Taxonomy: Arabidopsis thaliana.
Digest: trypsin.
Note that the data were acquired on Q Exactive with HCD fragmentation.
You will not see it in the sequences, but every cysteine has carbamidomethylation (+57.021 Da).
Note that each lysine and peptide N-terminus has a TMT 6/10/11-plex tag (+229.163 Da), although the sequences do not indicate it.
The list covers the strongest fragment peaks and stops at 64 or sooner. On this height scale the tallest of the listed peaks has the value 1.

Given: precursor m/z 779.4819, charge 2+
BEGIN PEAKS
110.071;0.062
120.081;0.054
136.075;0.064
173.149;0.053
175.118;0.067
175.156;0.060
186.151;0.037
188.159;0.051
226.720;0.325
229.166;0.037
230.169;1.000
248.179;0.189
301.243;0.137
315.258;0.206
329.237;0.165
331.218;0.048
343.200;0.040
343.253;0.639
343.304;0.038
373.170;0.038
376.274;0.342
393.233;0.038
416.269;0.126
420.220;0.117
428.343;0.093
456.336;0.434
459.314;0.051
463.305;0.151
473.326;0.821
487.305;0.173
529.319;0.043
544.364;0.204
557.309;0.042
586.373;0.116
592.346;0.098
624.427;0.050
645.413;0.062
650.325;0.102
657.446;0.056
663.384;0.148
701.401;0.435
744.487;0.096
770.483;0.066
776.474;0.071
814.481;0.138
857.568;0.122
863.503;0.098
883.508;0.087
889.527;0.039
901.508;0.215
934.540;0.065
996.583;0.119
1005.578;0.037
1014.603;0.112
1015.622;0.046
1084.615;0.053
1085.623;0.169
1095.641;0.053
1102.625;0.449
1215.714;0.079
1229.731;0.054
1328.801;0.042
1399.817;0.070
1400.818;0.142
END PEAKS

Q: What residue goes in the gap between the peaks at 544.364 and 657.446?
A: They sit 113.082 apart, and that matches leucine or isoleucine (L/I) (residue mass 113.084).

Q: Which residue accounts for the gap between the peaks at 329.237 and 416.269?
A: Taking the difference yields 87.032, in agreement with serine (S), residue mass 87.032.

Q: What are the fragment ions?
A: 376.27 [y1+], 473.33 [y2+], 544.36 [y3+], 657.45 [y4+], 857.57 [y6+], 1229.73 [y10+], 329.24 [b1+], 416.27 [b2+], 487.31 [b3+], 586.37 [b4+], 701.40 [b5+], 814.48 [b6+], 901.51 [b7+], 1014.60 [b8+], 883.51 [b7-H2O+], 996.58 [b8-H2O+], 301.24 [a1+], 459.31 [a3+], 770.48 [p-H2O++], 373.17 [int(SAVD)], 230.17 [intact tag], 1015.62 [b8+ isotope]

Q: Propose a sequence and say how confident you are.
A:
1. VSAVDLSLAPK (prob. 99%)

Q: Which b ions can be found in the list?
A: b1, b2, b3, b4, b5, b6, b7 and b8.

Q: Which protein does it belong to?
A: Glutathione S-transferase DHAR1, mitochondrial (DHAR1, Q9FWR4), residues 147 to 157 (not unique: other genes encoding it, 3).

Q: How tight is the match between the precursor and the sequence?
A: theoretical_mz=779.4844; error=-3.3 ppm.

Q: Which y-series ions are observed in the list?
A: y1, y2, y3, y4, y6 and y10.